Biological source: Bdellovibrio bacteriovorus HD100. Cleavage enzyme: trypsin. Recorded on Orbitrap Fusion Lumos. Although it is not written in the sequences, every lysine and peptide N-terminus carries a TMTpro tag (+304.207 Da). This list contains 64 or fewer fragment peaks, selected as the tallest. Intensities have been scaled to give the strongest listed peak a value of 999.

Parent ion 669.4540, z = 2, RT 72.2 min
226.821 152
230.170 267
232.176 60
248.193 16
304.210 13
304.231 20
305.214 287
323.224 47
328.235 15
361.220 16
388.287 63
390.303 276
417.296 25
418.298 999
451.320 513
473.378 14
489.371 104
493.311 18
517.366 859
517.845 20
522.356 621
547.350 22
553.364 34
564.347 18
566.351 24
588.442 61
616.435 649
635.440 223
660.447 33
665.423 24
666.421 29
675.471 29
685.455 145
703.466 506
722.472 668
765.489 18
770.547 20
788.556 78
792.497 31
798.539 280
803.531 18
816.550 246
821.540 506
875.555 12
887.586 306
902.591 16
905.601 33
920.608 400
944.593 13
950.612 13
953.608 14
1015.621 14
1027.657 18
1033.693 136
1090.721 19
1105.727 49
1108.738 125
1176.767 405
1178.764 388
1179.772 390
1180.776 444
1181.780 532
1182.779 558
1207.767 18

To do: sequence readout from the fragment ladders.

The uncharged mass of the precursor at m/z 669.4540 (2+) is 1336.893 Da.

Beginning at water plus a proton (19.018), read the y ions from the C-terminus:
y1 451.320: +432.302 = K(+304.21)
y2 522.356: +71.036 = A
y3 635.440: +113.084 = L/I
y4 722.472: +87.032 = S
y5 821.540: +99.068 = V
y6 920.608: +99.068 = V
From the end of the y ladder to the whole peptide (MH+): 417.29 = L/I with the terminal +304.21

For the b series, read from the N-terminus and start from a proton (1.007):
b1 418.298: +417.291 = L/I with the terminal +304.21
b2 517.366: +99.068 = V
b3 616.435: +99.069 = V
b4 703.466: +87.031 = S
b5 816.550: +113.084 = L/I
b6 887.586: +71.036 = A
From the end of the b ladder to the whole peptide (MH+, less water): 432.30 = K(+304.21)

Assigned peptide LVVSIAK, theoretical mass 1336.894 Da. The masses do not tell L from I, so that choice is not read from the ladders.

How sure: very high
Peak identities:
| m/z | ion |
|---|---|
| 451.320 | y1 |
| 522.356 | y2 |
| 635.440 | y3 |
| 722.472 | y4 |
| 821.540 | y5 |
| 920.608 | y6 |
| 418.298 | b1 |
| 517.366 | b2 |
| 616.435 | b3 |
| 703.466 | b4 |
| 816.550 | b5 |
| 887.586 | b6 |
| 803.531 | y5-H2O |
| 902.591 | y6-H2O |
| 685.455 | b4-H2O |
| 798.539 | b5-H2O |
| 390.303 | a1 |
| 489.371 | a2 |
| 588.442 | a3 |
| 675.471 | a4 |
| 788.556 | a5 |
| 660.447 | prec-H2O^2+ |
| 305.214 | cleaved tag |